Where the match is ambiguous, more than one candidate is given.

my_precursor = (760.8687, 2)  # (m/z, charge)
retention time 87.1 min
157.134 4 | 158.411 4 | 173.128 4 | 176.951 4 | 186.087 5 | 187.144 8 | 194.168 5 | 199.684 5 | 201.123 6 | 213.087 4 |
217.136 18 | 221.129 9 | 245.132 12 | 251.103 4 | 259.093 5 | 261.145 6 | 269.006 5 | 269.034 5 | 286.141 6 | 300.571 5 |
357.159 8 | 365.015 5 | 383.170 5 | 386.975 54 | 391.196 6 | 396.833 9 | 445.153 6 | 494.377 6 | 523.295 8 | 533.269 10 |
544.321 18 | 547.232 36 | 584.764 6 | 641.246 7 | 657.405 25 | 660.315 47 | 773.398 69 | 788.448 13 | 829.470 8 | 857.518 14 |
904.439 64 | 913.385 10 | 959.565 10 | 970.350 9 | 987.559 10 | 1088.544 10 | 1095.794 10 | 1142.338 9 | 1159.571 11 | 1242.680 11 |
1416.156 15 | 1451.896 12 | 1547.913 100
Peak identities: y2 +IE (261.145) | b4 (547.232) | b5 +I (660.315) | b6 +I (773.398) | b7 +M (904.439) | int PMQ (357.159)
ID: DFFHIIMPMQIE (90%)
Modified residues: none
Molecular formula: C71H105N15O18S2
Calculated monoisotopic mass: 1519.7203 Da
Explained intensity: 30%
Backbone bonds with an ion: 5 of 11
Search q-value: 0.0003
From protein: Beta sliding clamp (dnaN, A0A0B7GV75)
Protein positions: 356-367
Order not fixed by the main ion series: D1-H4, P8-Q10, I11-E12

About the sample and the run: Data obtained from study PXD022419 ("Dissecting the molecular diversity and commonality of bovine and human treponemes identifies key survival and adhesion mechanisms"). The sample: organism: Treponema phagedenis; material: cell pellet. Proteolysis: trypsin. Spectra from Q Exactive.